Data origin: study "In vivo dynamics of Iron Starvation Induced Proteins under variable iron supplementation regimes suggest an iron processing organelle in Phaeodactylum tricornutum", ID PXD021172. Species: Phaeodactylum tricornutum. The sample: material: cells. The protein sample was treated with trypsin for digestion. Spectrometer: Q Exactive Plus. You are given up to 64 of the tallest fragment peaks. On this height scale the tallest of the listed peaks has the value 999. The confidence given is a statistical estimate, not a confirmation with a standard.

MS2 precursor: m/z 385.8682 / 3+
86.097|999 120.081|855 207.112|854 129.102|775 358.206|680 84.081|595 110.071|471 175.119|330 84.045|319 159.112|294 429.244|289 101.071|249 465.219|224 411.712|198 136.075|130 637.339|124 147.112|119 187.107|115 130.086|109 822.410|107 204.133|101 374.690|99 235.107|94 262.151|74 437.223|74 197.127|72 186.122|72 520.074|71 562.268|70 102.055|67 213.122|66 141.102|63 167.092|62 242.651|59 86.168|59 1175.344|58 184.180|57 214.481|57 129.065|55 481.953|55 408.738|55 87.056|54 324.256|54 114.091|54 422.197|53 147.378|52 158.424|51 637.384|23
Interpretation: VSFGQAHAPGGK
Confidence: 99%
Modified residues: none
Theoretical neutral mass: 1154.5833 Da
Precursor mass error: -0.4 ppm
Intensity explained: 58%
Cleavages seen: 7 of 11
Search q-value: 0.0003
Taxon: Phaeodactylum tricornutum
Observed mass: 1154.583 Da
Order not fixed by the main ion series: V1-S2, G4-Q5, A6-H7, P9-G10
What each peak is: {"imm(Q-17)": 84.045, "imm(K-17)": 84.081, "imm(Q)": 101.071, "imm(H)": 110.071, "imm(F)": 120.081, "y1-18": 129.102, "y1-17": 130.086, "y1": 147.112, "a2": 159.112, "y2-18": 186.122, "b2": 187.107, "y2": 204.133, "y4": 358.206, "y8-17^2": 374.690, "y9^2": 411.712, "y5": 429.244, "y7": 637.339, "y9": 822.410}